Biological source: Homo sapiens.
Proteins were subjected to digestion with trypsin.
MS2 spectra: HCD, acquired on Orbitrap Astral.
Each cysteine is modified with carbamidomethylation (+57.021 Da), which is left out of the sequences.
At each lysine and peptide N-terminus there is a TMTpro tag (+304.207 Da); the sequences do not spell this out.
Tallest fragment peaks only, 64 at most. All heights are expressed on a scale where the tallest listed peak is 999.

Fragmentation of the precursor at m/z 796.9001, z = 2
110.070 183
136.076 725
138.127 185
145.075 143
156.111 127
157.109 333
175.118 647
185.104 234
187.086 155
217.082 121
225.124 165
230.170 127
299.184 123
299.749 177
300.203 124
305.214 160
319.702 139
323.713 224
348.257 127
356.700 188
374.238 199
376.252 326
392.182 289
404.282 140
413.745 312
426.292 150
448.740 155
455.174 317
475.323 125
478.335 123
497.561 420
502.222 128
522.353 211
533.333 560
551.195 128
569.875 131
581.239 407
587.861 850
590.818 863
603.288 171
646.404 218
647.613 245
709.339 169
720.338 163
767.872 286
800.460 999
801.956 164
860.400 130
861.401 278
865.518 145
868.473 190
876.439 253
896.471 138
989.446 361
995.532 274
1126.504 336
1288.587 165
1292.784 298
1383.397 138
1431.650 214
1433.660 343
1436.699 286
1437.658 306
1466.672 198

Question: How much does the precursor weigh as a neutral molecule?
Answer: 1591.786 Da, found by subtracting 1.00728 from the m/z and multiplying the difference by 2.

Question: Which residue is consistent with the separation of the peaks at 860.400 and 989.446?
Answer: The interval measures 129.046 and matches glutamate (E), residue mass 129.043.

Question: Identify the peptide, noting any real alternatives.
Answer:
1. AVEEYVYEMR: 0.99

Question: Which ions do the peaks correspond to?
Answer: y1+ at 175.12 | y6+ at 860.40 | y7+ at 989.45 | b1+ at 376.25 | b2+ at 475.32 | b5+ at 896.47 | b6+ at 995.53 | y1-H2O+ at 157.11 | y4-NH3+ at 581.24 | a1+ at 348.26 | a5+ at 868.47 | imm Y at 136.08 | cleaved tag at 305.21

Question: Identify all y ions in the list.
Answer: y1, y6 and y7.